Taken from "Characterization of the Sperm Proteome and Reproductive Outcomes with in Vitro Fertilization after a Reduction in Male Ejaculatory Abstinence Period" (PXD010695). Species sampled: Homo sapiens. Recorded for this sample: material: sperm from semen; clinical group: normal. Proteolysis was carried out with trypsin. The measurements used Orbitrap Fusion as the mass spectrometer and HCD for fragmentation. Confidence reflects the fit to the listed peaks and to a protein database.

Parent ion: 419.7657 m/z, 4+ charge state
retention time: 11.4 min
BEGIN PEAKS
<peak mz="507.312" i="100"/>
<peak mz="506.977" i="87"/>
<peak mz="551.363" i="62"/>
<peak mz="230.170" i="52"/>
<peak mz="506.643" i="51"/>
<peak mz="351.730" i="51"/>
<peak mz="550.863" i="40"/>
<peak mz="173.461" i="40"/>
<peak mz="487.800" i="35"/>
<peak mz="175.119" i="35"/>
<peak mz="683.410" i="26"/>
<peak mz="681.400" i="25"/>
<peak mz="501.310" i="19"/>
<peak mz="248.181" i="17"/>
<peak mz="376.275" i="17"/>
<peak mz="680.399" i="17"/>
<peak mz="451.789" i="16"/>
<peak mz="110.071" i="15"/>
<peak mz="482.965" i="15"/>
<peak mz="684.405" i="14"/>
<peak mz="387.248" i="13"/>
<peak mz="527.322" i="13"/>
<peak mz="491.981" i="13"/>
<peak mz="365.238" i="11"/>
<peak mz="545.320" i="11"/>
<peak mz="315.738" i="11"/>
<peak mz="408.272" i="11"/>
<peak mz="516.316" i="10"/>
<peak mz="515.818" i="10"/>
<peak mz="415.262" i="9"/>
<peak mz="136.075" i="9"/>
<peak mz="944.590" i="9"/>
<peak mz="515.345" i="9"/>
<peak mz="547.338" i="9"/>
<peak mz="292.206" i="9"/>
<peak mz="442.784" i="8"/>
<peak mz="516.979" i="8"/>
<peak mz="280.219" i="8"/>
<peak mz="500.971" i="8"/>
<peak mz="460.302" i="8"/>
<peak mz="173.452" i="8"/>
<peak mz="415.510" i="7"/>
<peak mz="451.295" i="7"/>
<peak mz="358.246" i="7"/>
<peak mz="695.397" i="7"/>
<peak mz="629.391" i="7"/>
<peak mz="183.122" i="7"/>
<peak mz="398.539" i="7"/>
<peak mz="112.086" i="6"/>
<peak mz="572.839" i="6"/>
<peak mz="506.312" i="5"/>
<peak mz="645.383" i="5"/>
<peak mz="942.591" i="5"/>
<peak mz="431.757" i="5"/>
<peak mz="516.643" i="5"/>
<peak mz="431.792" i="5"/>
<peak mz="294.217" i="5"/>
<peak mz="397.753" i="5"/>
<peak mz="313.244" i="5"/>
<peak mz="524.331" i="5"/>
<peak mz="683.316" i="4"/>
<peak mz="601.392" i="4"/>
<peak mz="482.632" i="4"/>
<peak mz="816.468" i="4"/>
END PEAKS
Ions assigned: 175.12: y1; 487.80: y6(2+); 294.22: b1(2+); 351.73: b2(2+); 408.27: b3(2+); 451.79: b4(2+); 515.82: b5(2+); 572.84: b6(2+); 501.31: b7(3+); 515.35: y2-17; 629.39: y3-17; 442.78: b4-18(2+); 415.26: prec-18(4+); 415.51: prec-17(4+); 112.09: Imm-R-17; 230.17: tag ion; 516.32: b5(2+)+i
Top candidate: (tmt)-K(tmt)DISQNK(tmt)R
Est. probability: 99%
Alternatives: nothing close
Modifications: a TMT 6/10/11-plex tag on the N-terminus, a TMT 6/10/11-plex tag on K1 and a TMT 6/10/11-plex tag on K7 | Monoisotopic mass: 1675.0349 Da | Precursor error: -0.7 ppm | Cleavages seen: 7 of 7 | Precursor neutral mass: 1675.034 Da | Order taken from the database: none